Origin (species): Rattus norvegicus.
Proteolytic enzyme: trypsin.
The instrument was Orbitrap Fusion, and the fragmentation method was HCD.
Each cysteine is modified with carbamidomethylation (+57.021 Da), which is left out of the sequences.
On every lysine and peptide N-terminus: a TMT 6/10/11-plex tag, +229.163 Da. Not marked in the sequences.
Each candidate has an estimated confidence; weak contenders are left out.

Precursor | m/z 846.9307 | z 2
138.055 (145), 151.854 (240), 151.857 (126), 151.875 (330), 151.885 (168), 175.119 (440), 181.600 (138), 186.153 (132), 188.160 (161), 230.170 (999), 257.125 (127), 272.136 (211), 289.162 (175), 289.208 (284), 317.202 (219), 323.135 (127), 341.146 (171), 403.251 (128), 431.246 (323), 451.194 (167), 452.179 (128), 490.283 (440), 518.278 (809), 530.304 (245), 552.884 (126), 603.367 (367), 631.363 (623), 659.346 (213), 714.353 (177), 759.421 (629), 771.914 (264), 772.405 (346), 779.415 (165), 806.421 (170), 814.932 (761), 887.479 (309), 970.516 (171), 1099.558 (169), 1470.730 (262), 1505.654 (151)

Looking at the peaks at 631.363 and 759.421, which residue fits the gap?
With a residue mass of 128.059, glutamine (Q) matches the gap of 128.058.

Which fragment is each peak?
y1 (175.119), intact tag (230.170), internal QQ (257.125), y2-NH3 (272.136), y2 (289.162), a1 (289.208), b1 (317.202), a2 (403.251), b2 (431.246), a3 (490.283), b3 (518.278), y4 (530.304), a4 (603.367), b4 (631.363), y5 (659.346), b5 (759.421), precursor-CH4SO^2+ (814.932), b6 (887.479), b7-CH4SO (970.516), b8-CH4SO (1099.558)

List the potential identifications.
- SNSIQQM[Oxidation]EQLNR	99%

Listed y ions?
y1, y2, y4 and y5.

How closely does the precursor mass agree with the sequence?
Theoretical m/z 846.9305; mass error +0.3 ppm.

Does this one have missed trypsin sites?
Missed sites: 0.

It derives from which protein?
HECT-type E3 ubiquitin transferase (Hecw2, D4ADD3), residues 856 to 867.